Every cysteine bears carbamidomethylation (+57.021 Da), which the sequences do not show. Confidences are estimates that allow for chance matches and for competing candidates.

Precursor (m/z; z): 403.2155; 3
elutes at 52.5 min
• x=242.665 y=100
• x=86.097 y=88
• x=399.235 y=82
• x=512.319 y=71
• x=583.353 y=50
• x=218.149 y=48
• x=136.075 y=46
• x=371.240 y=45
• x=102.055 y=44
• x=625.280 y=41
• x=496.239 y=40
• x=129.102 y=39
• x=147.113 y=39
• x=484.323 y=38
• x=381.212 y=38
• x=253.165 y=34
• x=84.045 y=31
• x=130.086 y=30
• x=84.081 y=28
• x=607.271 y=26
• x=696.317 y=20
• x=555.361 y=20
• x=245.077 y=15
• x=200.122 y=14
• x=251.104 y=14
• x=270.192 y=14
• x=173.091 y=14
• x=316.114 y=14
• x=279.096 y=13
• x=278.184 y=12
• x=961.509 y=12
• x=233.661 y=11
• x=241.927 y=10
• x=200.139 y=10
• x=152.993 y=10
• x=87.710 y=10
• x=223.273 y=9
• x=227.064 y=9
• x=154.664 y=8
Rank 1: IREIAEDYAK
Match probability: 99%
PTMs: none
Elemental formula: C53H86N14O18
Error: +0.2 ppm
Matched intensity: 84%
Bond coverage: 8 of 9
Order not shown by the fragments: I1-R2
Ion assignments:
* 84.045 = Imm-E-H2O
* 84.081 = Imm-K-NH3
* 86.097 = Imm-L/I
* 102.055 = Imm-E
* 129.102 = y1-H2O
* 130.086 = y1-NH3
* 136.075 = Imm-Y
* 147.113 = y1
* 200.122 = b3++
* 200.139 = y2-H2O
* 218.149 = y2
* 227.064 = int ED-H2O
* 245.077 = int ED
* 251.104 = int DY-CO
* 253.165 = b2-NH3
* 270.192 = b2
* 279.096 = int DY
* 316.114 = int AED
* 371.240 = a3
* 381.212 = y3
* 399.235 = b3
* 484.323 = a4
* 496.239 = y4
* 512.319 = b4
* 555.361 = a5
* 583.353 = b5
* 607.271 = y5-H2O
* 625.280 = y5
* 696.317 = y6

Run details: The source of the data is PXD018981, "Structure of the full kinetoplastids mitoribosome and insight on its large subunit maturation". Species in the dataset: Leishmania tarentolae and Trypanosoma cruzi cruzi. The protease here was trypsin. Which instrument? Q Exactive.